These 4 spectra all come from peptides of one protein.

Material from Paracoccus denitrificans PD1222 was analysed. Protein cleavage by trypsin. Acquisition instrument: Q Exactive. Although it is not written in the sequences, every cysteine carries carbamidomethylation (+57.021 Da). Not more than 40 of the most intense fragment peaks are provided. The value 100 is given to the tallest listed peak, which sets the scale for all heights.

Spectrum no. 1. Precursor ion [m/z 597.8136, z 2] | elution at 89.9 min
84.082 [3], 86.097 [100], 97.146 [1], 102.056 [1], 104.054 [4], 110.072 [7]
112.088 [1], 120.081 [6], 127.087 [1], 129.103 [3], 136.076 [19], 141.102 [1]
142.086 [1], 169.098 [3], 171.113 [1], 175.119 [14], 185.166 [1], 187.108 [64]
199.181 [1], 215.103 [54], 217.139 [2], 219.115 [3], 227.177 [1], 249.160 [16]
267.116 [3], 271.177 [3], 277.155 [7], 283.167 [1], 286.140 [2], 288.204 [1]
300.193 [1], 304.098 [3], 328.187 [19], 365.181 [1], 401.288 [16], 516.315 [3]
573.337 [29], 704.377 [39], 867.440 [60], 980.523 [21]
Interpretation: DVIYMGDILR, 0.99
Identified fragments:
mz,ion
86.097,imm(L/I)
187.108,a2
867.440,y7
215.103,b2
704.377,y6
573.337,y5
980.523,y8
328.187,b3
136.076,imm(Y)
249.160,internal IY-CO
401.288,y3
175.119,y1
277.155,internal IY
104.054,imm(M)
516.315,y4
271.177,y2-NH3
304.098,internal MGD
286.140,internal GDI
300.193,a3
288.204,y2
112.088,imm(R-NH3)
227.177,internal IL
199.181,internal IL-CO

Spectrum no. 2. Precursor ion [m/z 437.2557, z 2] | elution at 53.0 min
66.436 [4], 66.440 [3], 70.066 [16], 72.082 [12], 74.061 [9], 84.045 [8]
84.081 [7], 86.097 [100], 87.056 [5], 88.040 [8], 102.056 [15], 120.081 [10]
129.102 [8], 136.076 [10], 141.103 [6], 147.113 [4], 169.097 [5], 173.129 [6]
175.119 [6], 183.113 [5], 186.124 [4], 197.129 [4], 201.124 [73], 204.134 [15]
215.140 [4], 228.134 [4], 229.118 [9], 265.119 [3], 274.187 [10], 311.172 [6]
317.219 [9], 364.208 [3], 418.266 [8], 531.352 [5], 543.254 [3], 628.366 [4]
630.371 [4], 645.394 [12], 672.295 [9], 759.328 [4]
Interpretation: DLNLTIGK, 0.99
Identified fragments:
mz,ion
86.097,imm(L/I)
201.124,a2
204.134,y2
645.394,y6
229.118,b2
74.061,imm(T)
317.219,y3
418.266,y4
88.040,a1
129.102,y1-H2O
84.081,imm(K-NH3)
87.056,imm(N)
531.352,y5
215.140,internal LT
228.134,internal LN
197.129,internal LT-H2O
628.366,y6-NH3
186.124,y2-H2O
147.113,y1

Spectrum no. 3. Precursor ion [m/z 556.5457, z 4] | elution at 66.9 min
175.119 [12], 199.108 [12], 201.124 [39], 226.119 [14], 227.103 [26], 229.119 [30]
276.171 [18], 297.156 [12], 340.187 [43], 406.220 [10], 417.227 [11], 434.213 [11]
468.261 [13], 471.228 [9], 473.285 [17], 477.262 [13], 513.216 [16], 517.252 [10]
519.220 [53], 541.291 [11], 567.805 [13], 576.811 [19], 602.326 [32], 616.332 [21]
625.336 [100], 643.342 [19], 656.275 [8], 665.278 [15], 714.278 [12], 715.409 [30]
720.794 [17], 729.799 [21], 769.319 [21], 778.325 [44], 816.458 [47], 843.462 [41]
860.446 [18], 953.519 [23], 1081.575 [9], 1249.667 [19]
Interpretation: VEFKPELMPAGAHTIEAQVR, 0.99
Identified fragments:
mz,ion
625.336,y12 2+
816.458,y7
340.187,internal PEL
843.462,b7
201.124,a2
602.326,y5
229.119,b2
715.409,y6
227.103,internal PE
953.519,y8
616.332,y12-H2O 2+
576.811,y11 2+
1249.667,y12
860.446,y16 2+
276.171,internal FK
473.285,y4
226.119,internal PAG
468.261,y8-H2O 2+
567.805,y11-H2O 2+
477.262,y8 2+
297.156,internal PAGA
199.108,internal PE-CO
175.119,y1
417.227,y12 3+
541.291,y10 2+
434.213,internal PAGAH
471.228,internal PELM
1081.575,y10

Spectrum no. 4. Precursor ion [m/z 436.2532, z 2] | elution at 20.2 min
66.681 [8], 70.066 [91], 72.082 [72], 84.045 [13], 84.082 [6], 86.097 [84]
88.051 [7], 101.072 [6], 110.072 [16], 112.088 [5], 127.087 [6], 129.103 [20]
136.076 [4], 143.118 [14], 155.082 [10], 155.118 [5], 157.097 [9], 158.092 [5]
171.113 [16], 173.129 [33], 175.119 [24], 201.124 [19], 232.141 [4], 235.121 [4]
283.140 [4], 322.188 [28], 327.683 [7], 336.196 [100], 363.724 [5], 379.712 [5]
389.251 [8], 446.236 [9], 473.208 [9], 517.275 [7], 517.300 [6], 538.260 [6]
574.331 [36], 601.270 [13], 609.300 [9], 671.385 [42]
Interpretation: LSPGQTIR, 0.99
Identified fragments:
mz,ion
336.196,y6 2+
70.066,imm(P)
86.097,imm(L/I)
671.385,y6
574.331,y5
173.129,a2
175.119,y1
201.124,b2
84.045,imm(Q-NH3)
155.082,internal PG
389.251,y3
327.683,y6-NH3 2+
101.072,imm(Q)
127.087,internal PG-CO
379.712,y7 2+
112.088,imm(R-NH3)
158.092,y1-NH3
283.140,internal PGQ
Likely co-fragmented peptide: SRNDQVATDFR [z=3] - y2 322.188, b4 473.208, y4 538.260, b5 601.270, y5 609.300

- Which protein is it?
  Spermidine/putrescine import ATP-binding protein PotA (potA, A1B401).

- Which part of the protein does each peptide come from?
  DLNLTIGK (29-36), VEFKPELMPAGAHTIEAQVR (293-312), DVIYMGDILR (313-322), LSPGQTIR (346-353).

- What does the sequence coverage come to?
  The covered part amounts to 46 of 367 residues (13%).